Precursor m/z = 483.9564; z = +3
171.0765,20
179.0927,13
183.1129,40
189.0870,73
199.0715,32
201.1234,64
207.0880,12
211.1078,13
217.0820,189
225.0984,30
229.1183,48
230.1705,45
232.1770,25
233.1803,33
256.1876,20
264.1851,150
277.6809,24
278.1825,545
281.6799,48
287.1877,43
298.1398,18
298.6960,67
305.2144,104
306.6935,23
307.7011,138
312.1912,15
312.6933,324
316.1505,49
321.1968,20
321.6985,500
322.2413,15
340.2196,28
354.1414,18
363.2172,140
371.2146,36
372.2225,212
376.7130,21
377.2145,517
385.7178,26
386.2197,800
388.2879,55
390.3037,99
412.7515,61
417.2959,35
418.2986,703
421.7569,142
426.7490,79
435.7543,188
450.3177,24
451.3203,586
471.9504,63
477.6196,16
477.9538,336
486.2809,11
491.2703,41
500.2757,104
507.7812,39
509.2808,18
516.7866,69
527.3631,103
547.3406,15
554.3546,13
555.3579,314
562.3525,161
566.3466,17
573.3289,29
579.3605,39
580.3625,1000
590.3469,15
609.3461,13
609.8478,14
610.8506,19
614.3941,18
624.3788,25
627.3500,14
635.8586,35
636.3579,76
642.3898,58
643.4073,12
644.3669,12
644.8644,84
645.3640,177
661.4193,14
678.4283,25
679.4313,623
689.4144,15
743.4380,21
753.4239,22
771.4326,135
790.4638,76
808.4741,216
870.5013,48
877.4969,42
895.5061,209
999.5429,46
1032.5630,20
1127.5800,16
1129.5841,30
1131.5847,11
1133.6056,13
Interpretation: [+304.2071]-LHSEVEK[+304.2071] - almost certain, 99%
Modifications: a TMTpro tag on the N-terminus and a TMTpro tag on K7
Calculated monoisotopic mass: 1448.8484 Da
Precursor error: -0.7 ppm
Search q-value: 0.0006
Protein match: Growth arrest-specific protein 7 (Gas7, Q60780)
Species: Mus musculus
Precursor neutral mass: 1448.847 Da
Order taken from the database: none
Labelled peaks:
451.3203	y1
580.3625	y2
679.4313	y3
340.2196	y3²⁺
808.4741	y4
895.5061	y5
1032.5630	y6
516.7866	y6²⁺
418.2986	b1
555.3579	b2
278.1825	b2²⁺
642.3898	b3
321.6985	b3²⁺
771.4326	b4
386.2197	b4²⁺
870.5013	b5
435.7543	b5²⁺
999.5429	b6
500.2757	b6²⁺
562.3525	y2-H2O
281.6799	y2-H2O²⁺
661.4193	y3-H2O
790.4638	y4-H2O
877.4969	y5-H2O
507.7812	y6-H2O²⁺
624.3788	b3-H2O
312.6933	b3-H2O²⁺
753.4239	b4-H2O
377.2145	b4-H2O²⁺
426.7490	b5-H2O²⁺
491.2703	b6-H2O²⁺
390.3037	a1
527.3631	a2
614.3941	a3
743.4380	a4
477.9538	precursor-H2O³⁺
189.0870	int SE-CO
199.0715	int SE-H2O
201.1234	int EV-CO
207.0880	int HS-H2O
211.1078	int EV-H2O
217.0820	int SE
225.0984	int HS
229.1183	int EV
298.1398	int SEV-H2O
316.1505	int SEV
354.1414	int HSE
305.2144	intact tag

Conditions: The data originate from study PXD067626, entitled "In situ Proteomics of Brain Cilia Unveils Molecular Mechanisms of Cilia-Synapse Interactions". The analysed material came from Mus musculus. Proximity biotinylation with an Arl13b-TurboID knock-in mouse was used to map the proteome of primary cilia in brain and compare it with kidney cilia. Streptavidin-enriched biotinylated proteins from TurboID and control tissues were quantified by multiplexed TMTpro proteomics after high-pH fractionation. The proteins had been digested by trypsin. Acquired with HCD fragmentation.